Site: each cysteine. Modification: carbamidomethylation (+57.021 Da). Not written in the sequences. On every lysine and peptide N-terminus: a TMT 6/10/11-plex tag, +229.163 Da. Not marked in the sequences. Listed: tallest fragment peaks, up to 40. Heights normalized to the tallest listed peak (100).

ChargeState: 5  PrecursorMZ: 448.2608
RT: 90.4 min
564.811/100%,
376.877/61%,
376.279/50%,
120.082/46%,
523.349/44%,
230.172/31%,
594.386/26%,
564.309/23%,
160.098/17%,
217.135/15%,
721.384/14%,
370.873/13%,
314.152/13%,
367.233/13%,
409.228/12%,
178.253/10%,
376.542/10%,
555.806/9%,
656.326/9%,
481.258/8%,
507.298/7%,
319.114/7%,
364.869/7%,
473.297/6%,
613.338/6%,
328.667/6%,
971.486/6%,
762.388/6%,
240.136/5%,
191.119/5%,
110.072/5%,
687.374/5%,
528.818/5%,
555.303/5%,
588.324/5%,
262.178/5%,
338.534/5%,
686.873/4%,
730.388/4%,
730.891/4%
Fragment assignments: {"y1+": 376.279, "y2+": 523.349, "y2++": 262.178, "y3+": 594.386, "b1+": 367.233, "b4+": 656.326, "b4++": 328.667, "b5++": 507.298, "b5+++": 338.534, "b6++": 564.811, "b6+++": 376.877, "b7++": 613.338, "b7+++": 409.228, "b8++": 686.873, "b9++": 730.388, "b6-H2O++": 555.806, "b9-H2O++": 721.384, "internal DK": 473.297, "internal DKD": 588.324, "immonium H": 110.072, "immonium F": 120.082, "intact tag": 230.172, "b8++ isotope": 687.374, "b9++ isotope": 730.891}
Top hit: HSSDKDPFSALAFK
Confidence: near certain
Next best: none found
Molecular formula: C94[13C]12H164N21[15N]3O28
Theoretical neutral mass: 2236.2461 Da
Error: +9.6 ppm
Cleavages seen: 10 of 13
Neutral mass: 2236.268 Da

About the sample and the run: The biological material was derived from Desulfitobacterium hafniense DCB-2. Sample details: strain: DCB-2; material: cells; extract: OFF-Gel peptide fraction; fraction: 09. Digested with trypsin. Instrument: Orbitrap Fusion Lumos, HCD.